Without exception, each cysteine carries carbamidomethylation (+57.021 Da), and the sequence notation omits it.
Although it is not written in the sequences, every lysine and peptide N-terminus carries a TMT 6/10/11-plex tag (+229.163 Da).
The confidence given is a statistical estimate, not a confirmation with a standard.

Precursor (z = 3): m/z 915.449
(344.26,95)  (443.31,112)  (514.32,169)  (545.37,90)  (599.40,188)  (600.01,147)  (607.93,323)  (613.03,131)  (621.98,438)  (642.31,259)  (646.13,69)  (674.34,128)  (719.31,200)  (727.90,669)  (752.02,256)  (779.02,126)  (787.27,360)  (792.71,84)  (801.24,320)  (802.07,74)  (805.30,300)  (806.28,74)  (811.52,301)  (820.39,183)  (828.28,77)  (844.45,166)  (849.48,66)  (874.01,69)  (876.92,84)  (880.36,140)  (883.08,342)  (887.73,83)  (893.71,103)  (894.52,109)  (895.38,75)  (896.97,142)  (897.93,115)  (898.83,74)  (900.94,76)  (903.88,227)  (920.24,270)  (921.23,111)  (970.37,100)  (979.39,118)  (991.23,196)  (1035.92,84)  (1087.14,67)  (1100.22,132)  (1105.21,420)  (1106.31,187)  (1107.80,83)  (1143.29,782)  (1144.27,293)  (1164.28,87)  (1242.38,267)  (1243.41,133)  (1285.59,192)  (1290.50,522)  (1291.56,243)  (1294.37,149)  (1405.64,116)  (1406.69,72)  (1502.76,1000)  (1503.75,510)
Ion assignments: {"514.32": "b3", "545.37": "y4", "621.98": "b9++", "642.31": "b4", "646.13": "y10++", "674.34": "y5", "727.90": "b11++", "752.02": "y12++", "787.27": "y6", "801.24": "b12++ or y20+++", "805.30": "b5", "806.28": "b5 isotope", "820.39": "y13++", "849.48": "b13++", "903.88": "y15-H2O++", "920.24": "b6", "921.23": "b6 isotope", "970.37": "y16++ or b15-H2O++", "979.39": "b15++", "991.23": "b7", "1035.92": "b16++", "1100.22": "b17++", "1105.21": "b8", "1106.31": "b8 isotope", "1143.29": "y9", "1144.27": "y9 isotope", "1164.28": "b18++", "1242.38": "b9", "1243.41": "b9 isotope", "1285.59": "b20++", "1290.50": "y10", "1291.56": "y10 isotope", "1405.64": "y11", "1406.69": "y11 isotope", "1502.76": "y12", "1503.75": "y12 isotope"}
Top candidate: NVAQYN(+0.98)ANHPDFPMQIEQLER
How sure: 90%
Other possibilities: NVAQYNAN(+0.98)HPDFPMQIEQLER (5%)
These differ only in where the modification sits.
PTMs: deamidation on N6; Monoisotopic mass: 2743.3227 Da; Share of listed intensity explained: 72%; Bonds covered: 16 of 20; From protein: Cytoplasmic dynein 1 heavy chain 1 (DYNC1H1, Q14204); Protein positions: 2468-2488; Precursor neutral mass: 2743.325 Da; Order taken from the database: N1-A3, M14-Q15, L19-E20

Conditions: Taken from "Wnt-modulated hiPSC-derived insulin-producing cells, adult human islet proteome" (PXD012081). The origin of the sample is Homo sapiens. The study tests whether modulating Wnt signalling (WNT3A, WNT4, WNT5A, WNT5B, WNT5A plus WNT5B, or the tankyrase inhibitor G007-LK) helps hiPSC-derived stage 7 insulin-producing cells mature toward adult human islets. Cells from three hiPSC lines at stages S6, S7 day 7, S7 day 14 and Wnt-modulated S7 cells, together with pooled adult human islets, were compared by TMT 11-plex global proteomics. Each LC-MS run is one basic-pH fraction of a multiplexed pool, so each run holds all conditions. Experimental condition: run type: fraction series; material: hiPSC-derived pancreatic endocrine cells and adult pancreatic islets (mixed in TMT pool); extract: basic pH reversed-phase peptide fraction. Digestion: trypsin. Instrument: Orbitrap Fusion; fragmentation: CID. Fragment masses are of low resolution, good to about 0.5 m/z.